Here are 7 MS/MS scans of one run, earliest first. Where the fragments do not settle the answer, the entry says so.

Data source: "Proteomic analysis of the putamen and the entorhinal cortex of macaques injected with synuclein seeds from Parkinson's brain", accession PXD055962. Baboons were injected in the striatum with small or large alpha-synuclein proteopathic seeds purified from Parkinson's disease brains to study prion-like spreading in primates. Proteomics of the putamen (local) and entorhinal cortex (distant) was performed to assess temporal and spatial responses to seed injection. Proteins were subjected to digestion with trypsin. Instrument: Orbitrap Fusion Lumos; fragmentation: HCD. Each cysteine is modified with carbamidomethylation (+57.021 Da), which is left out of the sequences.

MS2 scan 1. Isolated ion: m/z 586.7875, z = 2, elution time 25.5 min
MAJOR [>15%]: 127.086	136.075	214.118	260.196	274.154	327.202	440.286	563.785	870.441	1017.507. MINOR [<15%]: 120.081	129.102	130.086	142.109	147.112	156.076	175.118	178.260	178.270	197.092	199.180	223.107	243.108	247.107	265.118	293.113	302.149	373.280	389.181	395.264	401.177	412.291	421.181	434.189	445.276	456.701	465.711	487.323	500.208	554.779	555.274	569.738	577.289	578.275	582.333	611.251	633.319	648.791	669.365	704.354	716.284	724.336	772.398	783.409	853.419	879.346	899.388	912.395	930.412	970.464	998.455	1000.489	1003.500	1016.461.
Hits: {"REDYTYAVR": "tentative", "YMQMMNILK picked at isotope +1": "doubtful"}
Different peptides fit this precursor.
Fragment annotation, taking the likeliest candidate:
y1	175.118
y6	772.398
y8	1016.461
b3	401.177
b7	899.388
b8	998.455
a8	970.464
p-NH3²⁺	578.275
imm(Y)	136.075

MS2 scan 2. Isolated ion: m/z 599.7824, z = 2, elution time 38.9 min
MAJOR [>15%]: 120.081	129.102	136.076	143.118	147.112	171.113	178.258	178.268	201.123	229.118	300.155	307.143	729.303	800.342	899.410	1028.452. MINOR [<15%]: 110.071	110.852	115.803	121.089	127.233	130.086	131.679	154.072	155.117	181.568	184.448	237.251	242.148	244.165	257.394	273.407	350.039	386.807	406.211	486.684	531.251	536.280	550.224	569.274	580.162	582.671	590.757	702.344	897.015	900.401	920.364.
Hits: {"AVEVACYVCK": "confident"}
Fragment annotation:
y1	147.112
y2	307.143
y3	406.211
y4	569.274
y5	729.303
y6	800.342
y7	899.410
y8	1028.452
b2	171.113
b3	300.155
y1-H2O	129.102
y1-NH3	130.086
a2	143.118
int VE-CO	201.123
int VE	229.118
imm(Y)	136.076

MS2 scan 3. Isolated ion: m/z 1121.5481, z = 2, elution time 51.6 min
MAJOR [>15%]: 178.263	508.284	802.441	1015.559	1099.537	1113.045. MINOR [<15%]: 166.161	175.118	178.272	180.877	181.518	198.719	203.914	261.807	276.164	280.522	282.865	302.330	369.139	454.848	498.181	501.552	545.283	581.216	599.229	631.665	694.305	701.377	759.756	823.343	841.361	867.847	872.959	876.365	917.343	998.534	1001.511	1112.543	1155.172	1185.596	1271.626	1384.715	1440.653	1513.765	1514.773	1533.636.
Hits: {"[-17.0265]-QEGAETLELSADGRPVTTQTR": "fairly confident"}
Fragment annotation:
y1	175.118
y2	276.164
y7	802.441
y9	1015.559
y13²⁺	701.377
y16²⁺	872.959
y19²⁺	1001.511
b4	369.139
b5	498.181
b6	599.229
b8	841.361
b14	1440.653
y9-NH3	998.534
y12-NH3	1271.626
y13-NH3	1384.715
y14-NH3	1513.765
b6-H2O	581.216
b7-H2O	694.305
b8-H2O	823.343
p-H2O²⁺	1112.543
p-H2O²⁺ 13C	1113.045
y14-NH3 13C	1514.773

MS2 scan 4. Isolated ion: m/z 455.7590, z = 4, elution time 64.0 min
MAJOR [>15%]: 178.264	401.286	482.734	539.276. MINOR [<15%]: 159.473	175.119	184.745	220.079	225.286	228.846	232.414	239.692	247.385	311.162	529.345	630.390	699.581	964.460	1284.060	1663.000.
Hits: {"IHFQHTAELITQLIR": "fairly confident"}
Fragment annotation:
y1	175.119
y3	401.286
y4	529.345
y5	630.390
b8	964.460
b8²⁺	482.734
b9²⁺	539.276

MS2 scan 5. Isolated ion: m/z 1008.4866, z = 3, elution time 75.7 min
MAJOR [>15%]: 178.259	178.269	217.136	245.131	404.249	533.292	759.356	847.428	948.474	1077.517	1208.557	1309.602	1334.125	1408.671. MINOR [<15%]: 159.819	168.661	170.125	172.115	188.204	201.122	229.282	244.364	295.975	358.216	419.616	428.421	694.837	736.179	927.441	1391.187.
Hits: {"MLLADQGQSWKEEVVTMETWQEGSLK": "fairly confident"}
Fragment annotation:
y4	404.249
y5	533.292
y7	847.428
y8	948.474
y9	1077.517
y10	1208.557
y11	1309.602
y12	1408.671
b2	245.131
b3	358.216
a2	217.136
int VT	201.122

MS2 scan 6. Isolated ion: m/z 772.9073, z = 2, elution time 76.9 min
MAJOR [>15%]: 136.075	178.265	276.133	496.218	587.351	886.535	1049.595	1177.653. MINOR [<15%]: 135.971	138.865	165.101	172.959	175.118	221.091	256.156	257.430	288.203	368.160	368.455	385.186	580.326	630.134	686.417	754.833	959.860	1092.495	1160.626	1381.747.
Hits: {"YGFQYISVGELLR": "confident"}
Fragment annotation:
y1	175.118
y2	288.203
y5	587.351
y6	686.417
y8	886.535
y9	1049.595
y10	1177.653
y12	1381.747
b2	221.091
b3	368.160
b4	496.218
y10-NH3	1160.626
y10-H2O²⁺	580.326
int FQ	276.133
imm(Y)	136.075

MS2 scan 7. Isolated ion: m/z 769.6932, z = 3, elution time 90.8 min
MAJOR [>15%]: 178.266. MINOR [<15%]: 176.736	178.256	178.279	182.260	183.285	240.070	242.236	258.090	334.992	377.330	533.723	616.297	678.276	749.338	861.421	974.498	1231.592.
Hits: {"EDQFSALGLDPCLLEDELDK": "tentative"}
Fragment annotation:
y7	861.421
y8	974.498
y10	1231.592
y10²⁺	616.297
b6	678.276